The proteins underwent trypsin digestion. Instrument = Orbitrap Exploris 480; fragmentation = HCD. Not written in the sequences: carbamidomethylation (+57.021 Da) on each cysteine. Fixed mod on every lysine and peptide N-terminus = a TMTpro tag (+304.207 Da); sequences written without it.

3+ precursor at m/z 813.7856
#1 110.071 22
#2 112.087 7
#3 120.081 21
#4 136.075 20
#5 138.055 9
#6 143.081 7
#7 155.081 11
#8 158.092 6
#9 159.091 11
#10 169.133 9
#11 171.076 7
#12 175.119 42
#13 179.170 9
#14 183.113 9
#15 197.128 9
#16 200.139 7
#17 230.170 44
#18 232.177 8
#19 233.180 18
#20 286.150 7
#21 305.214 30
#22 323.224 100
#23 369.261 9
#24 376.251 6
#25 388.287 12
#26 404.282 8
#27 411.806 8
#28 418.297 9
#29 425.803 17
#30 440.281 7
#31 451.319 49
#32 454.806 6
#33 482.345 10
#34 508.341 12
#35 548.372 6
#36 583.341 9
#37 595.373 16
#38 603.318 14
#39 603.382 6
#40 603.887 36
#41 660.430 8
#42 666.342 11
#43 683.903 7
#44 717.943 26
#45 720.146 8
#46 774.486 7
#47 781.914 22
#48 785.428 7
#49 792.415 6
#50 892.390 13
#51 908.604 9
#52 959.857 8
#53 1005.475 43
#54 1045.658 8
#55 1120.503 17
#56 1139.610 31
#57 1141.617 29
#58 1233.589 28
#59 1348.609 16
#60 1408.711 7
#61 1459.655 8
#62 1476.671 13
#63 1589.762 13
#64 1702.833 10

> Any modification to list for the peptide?
Nope.

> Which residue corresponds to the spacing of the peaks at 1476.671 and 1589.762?
A difference of 113.091 is observed; it matches leucine or isoleucine (L/I), residue mass 113.084.

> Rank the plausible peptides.
1) KIIQDIDLCENSVQR (99%)

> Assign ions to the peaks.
{"175.119": "y1", "603.318": "y5", "892.390": "y7", "1005.475": "y8", "1120.503": "y9", "1233.589": "y10", "1348.609": "y11", "1476.671": "y12", "1589.762": "y13", "1702.833": "y14", "369.261": "b1^2+", "425.803": "b2^2+", "482.345": "b3^2+", "603.887": "b5^2+", "660.430": "b6^2+", "717.943": "b7^2+", "774.486": "b8^2+", "158.092": "y1-NH3", "286.150": "y2-NH3", "1459.655": "y12-NH3", "595.373": "b5-NH3^2+", "112.087": "Imm-R-NH3", "305.214": "whole tag"}

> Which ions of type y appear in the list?
y1, y5, y7, y8, y9, y10, y11, y12, y13 and y14.

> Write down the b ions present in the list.
b1, b2, b3, b5, b6, b7 and b8.

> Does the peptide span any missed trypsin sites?
Missed cleavage count: 1; located after K1.